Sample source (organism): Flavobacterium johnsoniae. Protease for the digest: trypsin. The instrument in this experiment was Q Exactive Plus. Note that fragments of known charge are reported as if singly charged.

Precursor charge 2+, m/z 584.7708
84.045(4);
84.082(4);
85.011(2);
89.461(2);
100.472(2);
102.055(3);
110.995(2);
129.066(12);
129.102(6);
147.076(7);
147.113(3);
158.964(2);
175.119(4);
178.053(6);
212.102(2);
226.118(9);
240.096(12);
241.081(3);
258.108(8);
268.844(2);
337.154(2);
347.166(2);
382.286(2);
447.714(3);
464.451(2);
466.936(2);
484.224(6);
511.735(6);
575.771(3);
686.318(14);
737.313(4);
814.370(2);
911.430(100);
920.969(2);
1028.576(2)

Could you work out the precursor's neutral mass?
The calculation (m/z − 1.00728) × 2 returns 1167.527 Da.

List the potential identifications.
EQPQTTHGDR (secure)

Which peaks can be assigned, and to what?
immonium E-H2O	84.045
a1	102.055
y1	175.119
int. QP	226.118
b2-H2O	240.096
b2-NH3	241.081
b2	258.108
b3-H2O	337.154
y3	347.166
y4	484.224
y9-NH3^2	511.735
y6	686.318
y7	814.370
y8	911.430

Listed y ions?
y1, y3, y4, y6, y7 and y8.